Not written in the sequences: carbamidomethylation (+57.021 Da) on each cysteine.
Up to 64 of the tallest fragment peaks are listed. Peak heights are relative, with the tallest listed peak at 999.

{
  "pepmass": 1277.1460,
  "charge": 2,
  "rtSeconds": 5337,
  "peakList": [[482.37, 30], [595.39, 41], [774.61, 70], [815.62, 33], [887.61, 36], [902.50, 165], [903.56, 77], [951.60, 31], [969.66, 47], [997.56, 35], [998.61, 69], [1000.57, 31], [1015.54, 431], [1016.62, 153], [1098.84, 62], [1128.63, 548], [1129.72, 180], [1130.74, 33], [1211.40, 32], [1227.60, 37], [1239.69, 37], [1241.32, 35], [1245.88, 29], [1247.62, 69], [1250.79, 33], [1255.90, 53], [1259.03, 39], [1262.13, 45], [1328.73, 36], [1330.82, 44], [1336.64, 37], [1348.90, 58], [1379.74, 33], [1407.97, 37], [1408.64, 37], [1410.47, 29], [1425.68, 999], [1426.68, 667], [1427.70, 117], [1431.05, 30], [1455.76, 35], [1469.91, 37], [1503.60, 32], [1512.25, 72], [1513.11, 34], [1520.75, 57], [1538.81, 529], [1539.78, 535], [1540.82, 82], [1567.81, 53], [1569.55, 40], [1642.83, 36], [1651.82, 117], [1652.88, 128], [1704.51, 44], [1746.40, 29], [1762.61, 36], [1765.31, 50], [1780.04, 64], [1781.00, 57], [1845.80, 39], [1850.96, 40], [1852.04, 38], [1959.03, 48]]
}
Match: IEM(+15.99)AELAQILPTEENFLLCFR, 0.99
Modified residues: oxidation on M3
Molecular formula: C114H181N27O35S2
Calculated mass: 2552.2655 Da
Matched intensity: 78%
From protein: Calretinin (Calb2, Q08331)
Location: 83-103
Species: Mus musculus
Order taken from the database: I1-L6, N15-F16, C19-R21
Fragment annotation: 1425.68 y11+, 1426.68 y11+ iso1, 1128.63 b10+, 1539.78 y12+ iso1, 1538.81 y12+, 1015.54 b9+, 1129.72 b10+ iso1, 902.50 b8+, 1016.62 b9+ iso1, 1652.88 y13+ iso1, 1651.82 y13+, 903.56 b8+ iso1, 998.61 b9-NH3+, 1780.04 y14+, 1781.00 y14+ iso1, 1520.75 y12-H2O+, 1567.81 b14-NH3+, 1959.03 b17+, 969.66 y7+, 595.39 y4+, 1850.96 y15+, 1845.80 b16+, 1852.04 y15+ iso1, 1227.60 y9+, 1408.64 y11-NH3+, 1328.73 y10+, 1455.76 b13+, 997.56 b9-H2O+, 951.60 y7-H2O+, 482.37 y3+

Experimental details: Sample origin: Mus musculus. Recorded for this sample: run type: fraction series; material: brain; extract: whole proteome, in-gel tryptic digest; fraction: 10. For digestion, trypsin was used. Recorded with CID fragmentation (instrument: LTQ Orbitrap). MS2 resolution: low (0.5 m/z tolerance).